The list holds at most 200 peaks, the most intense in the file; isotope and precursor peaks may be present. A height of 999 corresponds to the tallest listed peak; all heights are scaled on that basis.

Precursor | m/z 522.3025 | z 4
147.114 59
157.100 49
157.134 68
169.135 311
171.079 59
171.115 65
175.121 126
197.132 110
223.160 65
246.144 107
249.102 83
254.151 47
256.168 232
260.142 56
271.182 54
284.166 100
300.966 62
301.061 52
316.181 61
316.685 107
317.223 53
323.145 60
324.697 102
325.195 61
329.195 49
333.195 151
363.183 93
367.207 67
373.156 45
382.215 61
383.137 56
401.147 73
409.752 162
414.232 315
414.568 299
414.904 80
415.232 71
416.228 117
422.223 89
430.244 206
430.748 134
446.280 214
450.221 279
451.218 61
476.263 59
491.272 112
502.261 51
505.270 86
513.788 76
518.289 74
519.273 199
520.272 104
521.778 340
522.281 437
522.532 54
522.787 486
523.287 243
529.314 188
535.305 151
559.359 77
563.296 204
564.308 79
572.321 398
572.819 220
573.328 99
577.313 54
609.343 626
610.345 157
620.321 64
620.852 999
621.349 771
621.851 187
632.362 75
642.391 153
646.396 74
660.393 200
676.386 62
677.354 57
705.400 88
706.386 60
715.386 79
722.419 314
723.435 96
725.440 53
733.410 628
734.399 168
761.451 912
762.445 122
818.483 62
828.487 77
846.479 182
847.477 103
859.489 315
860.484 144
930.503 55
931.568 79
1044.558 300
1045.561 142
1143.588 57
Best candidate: SPQHILGLPVGQHIYLSAR, very strong, 99%
Error: +15.6 ppm
Backbone bonds with an ion: 13 of 18
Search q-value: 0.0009
Neutral mass: 2085.181 Da
Cleavage: one end was not made by the enzyme
Labelled peaks:
y11++: 620.852
y11++ isotope: 621.349
b7: 733.410
y5: 609.343
y10++: 572.321
y7: 859.489
y11+++: 414.232
y6: 722.419
internal PV-CO: 169.135
y9: 1044.558
y11+++ isotope: 414.568
b4: 450.221
y10++ isotope: 572.819
y4: 446.280
y7++: 430.244
b5: 563.296
internal PVGQH: 519.273
y11++ 2nd isotope: 621.851
b8: 846.479
y5 isotope: 610.345
y3: 333.195
a5: 535.305
y9 isotope: 1045.561
y7++ isotope: 430.748
y1: 175.121
internal PV: 197.132
internal PVGQH isotope: 520.272
b8 isotope: 847.477
internal PQH: 363.183
y6-NH3: 705.400
y11+++ 2nd isotope: 414.904
b7-H2O: 715.386
b8-H2O: 828.487
y9-H2O++: 513.788
internal PVGQHI: 632.362
b7++: 367.207
internal LG: 171.115
b6: 676.386
internal PVGQ: 382.215
internal PQHI: 476.263
a2: 157.100
internal PVG: 254.151

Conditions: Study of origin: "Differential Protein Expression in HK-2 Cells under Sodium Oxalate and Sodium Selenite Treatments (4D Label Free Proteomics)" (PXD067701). Source species: Homo sapiens. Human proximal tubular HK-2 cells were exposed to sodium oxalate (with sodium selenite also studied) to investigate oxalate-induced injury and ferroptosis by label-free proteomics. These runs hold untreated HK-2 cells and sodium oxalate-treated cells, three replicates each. Recorded for this sample: strain: HK-2; material: cells. The enzyme used for digestion was trypsin. Spectra were recorded on Q Exactive using HCD fragmentation.